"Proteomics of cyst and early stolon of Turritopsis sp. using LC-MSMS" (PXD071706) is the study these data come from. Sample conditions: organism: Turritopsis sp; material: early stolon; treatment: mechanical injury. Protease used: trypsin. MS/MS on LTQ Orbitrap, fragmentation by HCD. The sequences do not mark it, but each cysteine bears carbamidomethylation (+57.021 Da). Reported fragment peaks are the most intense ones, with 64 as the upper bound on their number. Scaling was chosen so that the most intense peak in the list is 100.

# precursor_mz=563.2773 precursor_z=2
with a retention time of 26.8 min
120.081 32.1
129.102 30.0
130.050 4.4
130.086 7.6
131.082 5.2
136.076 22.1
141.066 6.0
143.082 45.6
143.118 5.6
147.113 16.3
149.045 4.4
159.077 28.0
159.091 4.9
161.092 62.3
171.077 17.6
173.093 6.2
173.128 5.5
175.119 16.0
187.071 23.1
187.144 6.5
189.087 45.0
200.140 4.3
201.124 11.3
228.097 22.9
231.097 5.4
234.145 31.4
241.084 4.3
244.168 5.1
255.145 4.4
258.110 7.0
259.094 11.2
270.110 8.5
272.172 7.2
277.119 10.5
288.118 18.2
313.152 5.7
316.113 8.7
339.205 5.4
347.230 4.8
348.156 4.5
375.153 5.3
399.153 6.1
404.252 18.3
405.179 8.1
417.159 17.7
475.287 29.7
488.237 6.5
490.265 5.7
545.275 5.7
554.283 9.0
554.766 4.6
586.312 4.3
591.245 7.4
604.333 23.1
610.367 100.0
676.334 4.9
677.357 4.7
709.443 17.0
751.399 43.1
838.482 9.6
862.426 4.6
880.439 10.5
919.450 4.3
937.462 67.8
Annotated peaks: 120.081 (immonium F); 129.102 (y1-H2O); 130.086 (y1-NH3); 131.082 (internal-TG-CO); 141.066 (internal-TG-H2O); 147.113 (y1); 159.077 (internal-TG); 161.092 (a2); 171.077 (b2-H2O); 173.128 (internal-IS-CO); 187.071 (internal-GE); 189.087 (b2); 201.124 (internal-IS); 228.097 (b3-H2O); 234.145 (y2); 258.110 (internal-EAG); 270.110 (internal-TGE-H2O); 277.119 (internal-EF); 288.118 (internal-TGE); 347.230 (y3); 348.156 (internal-FEA); 375.153 (b4); 404.252 (y4); 405.179 (internal-FEAG); 475.287 (y5); 554.766 (p-NH3 2+); 604.333 (y6); 751.399 (y7); 862.426 (y8-H2O); 880.439 (y8); 919.450 (y9-H2O); 937.462 (y9)
Sequences that fit:
1. STGEFEAGISK - 99%
Modifications: none | Formula: C48H76N12O19 | Mass error: +4.5 ppm | Explained intensity: 62% | Backbone bonds with an ion: 9 of 10 | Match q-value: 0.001 | Specificity: one end was not made by the enzyme | Residues whose order the peaks leave open: S1-T2